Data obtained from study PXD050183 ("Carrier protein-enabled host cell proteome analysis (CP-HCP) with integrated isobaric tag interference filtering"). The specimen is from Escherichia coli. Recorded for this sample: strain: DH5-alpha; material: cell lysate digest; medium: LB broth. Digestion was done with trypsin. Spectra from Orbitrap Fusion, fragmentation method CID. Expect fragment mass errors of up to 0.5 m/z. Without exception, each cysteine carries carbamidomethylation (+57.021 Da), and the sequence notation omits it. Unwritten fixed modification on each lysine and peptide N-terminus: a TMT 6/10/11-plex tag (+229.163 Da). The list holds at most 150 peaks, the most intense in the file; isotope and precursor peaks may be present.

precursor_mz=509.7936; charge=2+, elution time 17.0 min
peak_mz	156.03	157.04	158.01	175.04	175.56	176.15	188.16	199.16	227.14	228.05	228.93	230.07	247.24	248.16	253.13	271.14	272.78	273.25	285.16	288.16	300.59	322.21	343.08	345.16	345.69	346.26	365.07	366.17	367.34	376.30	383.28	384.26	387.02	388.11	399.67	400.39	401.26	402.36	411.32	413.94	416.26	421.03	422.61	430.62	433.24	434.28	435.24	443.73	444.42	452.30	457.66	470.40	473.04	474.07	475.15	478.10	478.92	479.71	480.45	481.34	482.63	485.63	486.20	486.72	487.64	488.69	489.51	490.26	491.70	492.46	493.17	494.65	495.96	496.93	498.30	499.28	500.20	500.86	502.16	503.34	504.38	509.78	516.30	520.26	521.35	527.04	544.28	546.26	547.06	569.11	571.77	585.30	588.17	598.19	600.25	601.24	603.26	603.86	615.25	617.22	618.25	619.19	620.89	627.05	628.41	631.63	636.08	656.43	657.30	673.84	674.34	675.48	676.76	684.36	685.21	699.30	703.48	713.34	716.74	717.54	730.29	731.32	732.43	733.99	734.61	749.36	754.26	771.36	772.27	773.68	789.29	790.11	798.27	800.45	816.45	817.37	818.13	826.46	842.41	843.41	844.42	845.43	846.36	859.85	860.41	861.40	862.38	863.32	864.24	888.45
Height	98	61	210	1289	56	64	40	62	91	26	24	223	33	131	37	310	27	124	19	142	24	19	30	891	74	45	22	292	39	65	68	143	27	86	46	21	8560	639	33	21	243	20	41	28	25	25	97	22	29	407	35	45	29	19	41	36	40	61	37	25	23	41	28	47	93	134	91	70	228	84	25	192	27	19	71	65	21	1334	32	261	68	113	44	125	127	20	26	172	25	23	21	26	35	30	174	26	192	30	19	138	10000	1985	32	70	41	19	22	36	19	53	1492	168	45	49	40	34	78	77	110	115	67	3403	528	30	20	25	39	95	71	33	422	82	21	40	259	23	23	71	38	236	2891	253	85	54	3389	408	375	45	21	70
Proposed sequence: DASDLLR
How sure: 99%
Molecular formula: C40[13C]4H76N11[15N]O15
Calculated mass: 1017.5658 Da
Backbone bonds with an ion: 6 of 6
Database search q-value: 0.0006
Taxon: Escherichia coli
Residues whose order the peaks leave open: none
Marked peaks:
175.04,y1
401.26,y3
674.34,y6
345.16,b1
416.26,b2
503.34,b3
618.25,b4
731.32,b5
844.42,b6
158.01,y1-NH3
271.14,y2-NH3
816.45,a6
500.86,prec-H2O 2+
402.36,y3 iso1
504.38,b3 iso1
619.19,b4 iso1
675.48,y6 iso1
732.43,b5 iso1
845.43,b6 iso1